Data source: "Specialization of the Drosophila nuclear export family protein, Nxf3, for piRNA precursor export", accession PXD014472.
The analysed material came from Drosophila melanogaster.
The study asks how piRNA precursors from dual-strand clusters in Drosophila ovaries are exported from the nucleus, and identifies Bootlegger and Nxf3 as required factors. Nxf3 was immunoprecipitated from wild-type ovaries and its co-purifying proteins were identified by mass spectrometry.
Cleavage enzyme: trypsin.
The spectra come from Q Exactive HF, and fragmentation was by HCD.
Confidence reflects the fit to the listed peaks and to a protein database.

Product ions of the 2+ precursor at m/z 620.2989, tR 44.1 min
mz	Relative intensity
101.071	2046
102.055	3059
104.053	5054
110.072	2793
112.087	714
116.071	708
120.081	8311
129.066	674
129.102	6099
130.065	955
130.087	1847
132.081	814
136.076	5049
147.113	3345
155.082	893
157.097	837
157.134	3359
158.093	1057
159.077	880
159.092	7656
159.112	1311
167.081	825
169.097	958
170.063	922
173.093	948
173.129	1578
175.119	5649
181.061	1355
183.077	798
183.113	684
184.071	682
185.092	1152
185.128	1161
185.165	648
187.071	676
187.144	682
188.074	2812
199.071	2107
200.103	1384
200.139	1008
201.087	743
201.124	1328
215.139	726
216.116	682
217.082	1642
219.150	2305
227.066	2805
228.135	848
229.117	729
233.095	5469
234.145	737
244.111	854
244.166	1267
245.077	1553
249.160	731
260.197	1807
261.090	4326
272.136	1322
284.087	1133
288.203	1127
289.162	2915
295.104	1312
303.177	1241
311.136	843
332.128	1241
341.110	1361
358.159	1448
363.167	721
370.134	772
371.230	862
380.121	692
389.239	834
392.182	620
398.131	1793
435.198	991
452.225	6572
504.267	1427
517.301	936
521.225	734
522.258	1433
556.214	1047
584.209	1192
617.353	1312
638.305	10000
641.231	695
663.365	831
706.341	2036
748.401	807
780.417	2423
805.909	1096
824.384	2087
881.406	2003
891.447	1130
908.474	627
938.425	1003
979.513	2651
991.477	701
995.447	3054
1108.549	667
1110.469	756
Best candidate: MEAQYLDELK 0.99
Mods: none; Molecular formula: C54H86N12O19S; Calculated monoisotopic mass: 1238.5853 Da; Mass error: -1.6 ppm; Backbone bonds with an ion: 9 of 9; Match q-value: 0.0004; Protein's organism: Drosophila melanogaster; Order not shown by the fragments: none
Annotation: y1 at 147.11 | y2 at 260.20 | y3 at 389.24 | y4 at 504.27 | y5 at 617.35 | y6 at 780.42 | y7 at 908.47 | y8 at 979.51 | y9 at 1108.55 | b2 at 261.09 | b3 at 332.13 | y1-H2O at 129.10 | y1-NH3 at 130.09 | y3-H2O at 371.23 | y7-NH3 at 891.45 | a2 at 233.10 | internal-LDE at 358.16 | internal-AQY at 363.17 | internal-YLD at 392.18 | internal-YLDE at 521.23 | imm. Q at 101.07 | imm. E at 102.06 | imm. M at 104.05 | imm. Y at 136.08